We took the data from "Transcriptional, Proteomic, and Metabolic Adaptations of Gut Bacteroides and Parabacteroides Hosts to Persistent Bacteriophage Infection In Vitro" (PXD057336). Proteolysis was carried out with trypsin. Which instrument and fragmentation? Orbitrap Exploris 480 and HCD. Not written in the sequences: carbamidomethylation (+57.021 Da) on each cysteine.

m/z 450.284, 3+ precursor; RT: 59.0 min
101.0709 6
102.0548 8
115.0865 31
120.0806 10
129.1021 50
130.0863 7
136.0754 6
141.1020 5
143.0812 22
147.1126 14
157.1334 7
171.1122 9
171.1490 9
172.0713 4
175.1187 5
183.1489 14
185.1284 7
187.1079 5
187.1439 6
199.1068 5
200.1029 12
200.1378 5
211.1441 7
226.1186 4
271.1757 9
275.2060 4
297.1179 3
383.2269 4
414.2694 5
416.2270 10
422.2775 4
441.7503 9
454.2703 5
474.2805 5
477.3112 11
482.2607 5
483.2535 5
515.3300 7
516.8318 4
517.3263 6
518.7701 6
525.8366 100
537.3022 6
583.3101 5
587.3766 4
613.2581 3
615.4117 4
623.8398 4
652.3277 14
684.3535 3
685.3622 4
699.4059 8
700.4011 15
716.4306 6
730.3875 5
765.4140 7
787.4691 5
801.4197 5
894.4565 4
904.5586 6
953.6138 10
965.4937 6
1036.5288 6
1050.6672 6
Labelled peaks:
- 147.1126: y1 +K
- 275.2060: y2 +K
- 953.6138: y8
- 477.3112: y8 2+
- 1050.6672: y9 +P
- 525.8366: y9 2+
- 143.0812: b2 +AA
- 200.1029: b3 +G
- 129.1021: y1-H2O
- 130.0863: y1-NH3
- 517.3263: y9-NH3 2+
- 115.0865: a2
- 101.0709: Imm-Q
Potential peptides: {"AAGVPPLQLINKK": "99%"}
Cleavages seen: 6 of 12; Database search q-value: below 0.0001; Protein's organism: Bacteroides intestinalis; Measured neutral mass: 1347.830 Da
Likely interfering peptide: TPIAAELDDFKK, 3+, precursor 449.91. Ions: b2 199.1068, b4 383.2269, y3 422.2775, y4 537.3022, b6 583.3101, y5 652.3277, y6 765.4140, y7 894.4565, y8 965.4937, y9 1036.5288